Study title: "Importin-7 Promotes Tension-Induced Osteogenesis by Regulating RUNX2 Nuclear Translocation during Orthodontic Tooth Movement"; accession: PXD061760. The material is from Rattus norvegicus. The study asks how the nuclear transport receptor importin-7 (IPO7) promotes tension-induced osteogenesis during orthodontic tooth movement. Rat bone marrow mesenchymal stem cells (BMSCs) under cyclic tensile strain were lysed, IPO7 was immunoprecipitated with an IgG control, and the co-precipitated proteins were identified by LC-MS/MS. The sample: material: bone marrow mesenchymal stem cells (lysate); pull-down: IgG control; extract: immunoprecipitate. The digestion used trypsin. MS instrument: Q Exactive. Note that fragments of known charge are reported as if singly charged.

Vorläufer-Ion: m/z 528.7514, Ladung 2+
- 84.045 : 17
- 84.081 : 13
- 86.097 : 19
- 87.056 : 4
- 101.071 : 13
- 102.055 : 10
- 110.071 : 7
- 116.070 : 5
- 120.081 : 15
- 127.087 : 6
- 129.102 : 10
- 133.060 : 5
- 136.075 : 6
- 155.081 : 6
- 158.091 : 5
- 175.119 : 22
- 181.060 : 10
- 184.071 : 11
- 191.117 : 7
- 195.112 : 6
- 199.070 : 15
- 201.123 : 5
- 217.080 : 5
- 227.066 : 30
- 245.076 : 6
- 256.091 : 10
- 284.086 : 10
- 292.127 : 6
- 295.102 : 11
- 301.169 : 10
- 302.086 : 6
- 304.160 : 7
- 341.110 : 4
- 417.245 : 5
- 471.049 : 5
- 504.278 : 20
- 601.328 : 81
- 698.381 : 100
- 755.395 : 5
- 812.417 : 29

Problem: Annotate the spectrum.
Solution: 175.119 (y1 +R), 304.160 (y2 +E), 417.245 (y3 +L), 504.278 (y4 +S), 601.328 (y5 +P), 301.169 (y5++), 698.381 (y6 +P), 755.395 (y7 +G), 812.417 (y8 +G), 245.076 (b2 +ED), 158.091 (y1-NH3), 227.066 (b2-H2O), 284.086 (b3-H2O), 341.110 (b4-H2O), 102.055 (a1), 217.080 (a2), 127.087 (internal GP-CO), 155.081 (internal GP), 195.112 (internal PP), 201.123 (internal SL), 84.045 (imm(E-H2O)), 86.097 (imm(L/I))

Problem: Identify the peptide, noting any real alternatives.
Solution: EDGGPPSLER [confident, 99%]

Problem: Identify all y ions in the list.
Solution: y1, y2, y3, y4, y5, y6, y7 and y8.

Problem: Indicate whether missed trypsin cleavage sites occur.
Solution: The peptide contains none.